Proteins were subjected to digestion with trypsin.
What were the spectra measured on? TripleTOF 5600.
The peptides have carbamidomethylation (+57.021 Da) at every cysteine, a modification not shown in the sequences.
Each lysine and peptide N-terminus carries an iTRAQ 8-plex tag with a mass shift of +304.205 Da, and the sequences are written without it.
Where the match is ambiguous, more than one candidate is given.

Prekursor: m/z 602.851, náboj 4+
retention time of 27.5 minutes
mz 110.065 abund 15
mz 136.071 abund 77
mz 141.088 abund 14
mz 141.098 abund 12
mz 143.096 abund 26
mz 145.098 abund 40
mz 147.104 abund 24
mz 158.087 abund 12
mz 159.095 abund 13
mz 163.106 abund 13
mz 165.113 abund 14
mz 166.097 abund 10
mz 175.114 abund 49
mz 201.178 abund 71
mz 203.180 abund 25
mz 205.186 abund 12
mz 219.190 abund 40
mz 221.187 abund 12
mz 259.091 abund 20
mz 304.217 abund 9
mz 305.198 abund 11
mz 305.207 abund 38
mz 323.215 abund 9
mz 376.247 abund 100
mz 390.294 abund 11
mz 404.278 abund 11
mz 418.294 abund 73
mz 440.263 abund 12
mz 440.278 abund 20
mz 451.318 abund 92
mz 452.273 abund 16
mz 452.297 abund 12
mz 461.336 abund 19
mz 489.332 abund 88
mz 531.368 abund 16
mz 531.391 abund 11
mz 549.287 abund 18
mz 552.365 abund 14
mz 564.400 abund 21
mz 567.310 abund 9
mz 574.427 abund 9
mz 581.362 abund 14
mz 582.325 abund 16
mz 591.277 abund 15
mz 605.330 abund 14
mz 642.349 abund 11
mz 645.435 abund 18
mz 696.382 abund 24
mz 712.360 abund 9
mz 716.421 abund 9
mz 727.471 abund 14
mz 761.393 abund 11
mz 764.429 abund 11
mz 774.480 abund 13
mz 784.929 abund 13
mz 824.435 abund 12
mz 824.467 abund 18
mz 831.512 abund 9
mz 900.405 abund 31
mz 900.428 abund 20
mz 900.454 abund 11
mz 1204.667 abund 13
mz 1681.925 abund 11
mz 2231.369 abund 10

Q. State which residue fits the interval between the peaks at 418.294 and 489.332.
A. The gap is 71.038, which matches alanine (A), residue mass 71.037.

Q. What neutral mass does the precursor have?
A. By the relation M = (m/z − 1.00728) × 4, M is 2407.375 Da.

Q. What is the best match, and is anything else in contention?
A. {"LAREIEGCVHVLYLK": "99%"}

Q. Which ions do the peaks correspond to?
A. 451.32 = y1+, 564.40 = y2+, 727.47 = y3+, 418.29 = b1+, 489.33 = b2+, 645.44 = b3+, 323.22 = b3++, 774.48 = b4+, 784.93 = b11++, 1681.93 = b12+, 461.34 = a2+